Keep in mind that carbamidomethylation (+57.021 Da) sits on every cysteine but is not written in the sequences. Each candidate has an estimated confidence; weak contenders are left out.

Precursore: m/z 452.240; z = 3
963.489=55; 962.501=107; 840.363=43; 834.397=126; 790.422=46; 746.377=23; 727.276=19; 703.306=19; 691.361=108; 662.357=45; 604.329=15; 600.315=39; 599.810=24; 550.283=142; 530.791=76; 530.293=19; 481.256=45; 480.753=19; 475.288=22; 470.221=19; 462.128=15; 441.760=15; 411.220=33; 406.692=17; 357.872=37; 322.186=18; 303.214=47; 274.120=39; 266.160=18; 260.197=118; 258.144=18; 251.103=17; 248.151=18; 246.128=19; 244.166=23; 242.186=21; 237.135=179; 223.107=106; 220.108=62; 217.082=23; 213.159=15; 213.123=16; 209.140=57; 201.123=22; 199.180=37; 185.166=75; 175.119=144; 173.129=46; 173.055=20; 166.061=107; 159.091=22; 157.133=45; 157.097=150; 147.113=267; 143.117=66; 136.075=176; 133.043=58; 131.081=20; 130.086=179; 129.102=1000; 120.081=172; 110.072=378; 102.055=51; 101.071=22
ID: [+43.0058]-IVHKGDECILK
Confidence: fairly confident
Lower-ranked matches: none
Modified residues: carbamylation on the N-terminus
Formula: C58H99N17O18S
Matched intensity: 60%
Peak labels:
ion	m/z
imm(E)	102.055
imm(H)	110.072
a(1)	129.102
y(1)-NH3	130.086
imm(C(cam))	133.043
y(1)	147.113
b(1)	157.097
int. GD	173.055
int. VH-CO	209.140
int. VH	237.135
y(2)-H2O	242.186
int. CI-CO	246.128
y(2)	260.197
int. HK	266.160
int. CI	274.120
int. GDEC	462.128
y(9)++	550.283
y(10)++	599.810
y(5)	662.357
y(7)	834.397
y(8)	962.501

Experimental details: Derived from Homo sapiens. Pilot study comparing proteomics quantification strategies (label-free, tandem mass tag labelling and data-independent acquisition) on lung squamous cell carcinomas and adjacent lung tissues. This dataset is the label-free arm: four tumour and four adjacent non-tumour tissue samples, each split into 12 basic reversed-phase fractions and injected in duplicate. Recorded for this sample: material: lung tissue; clinical group: lung squamous cell carcinoma tumor; method: label-free LC-MS/MS, Q Exactive, basic reversed-phase fractionation; fraction: bRPLC fraction 08. Digested with trypsin. Method used for fragmentation: HCD.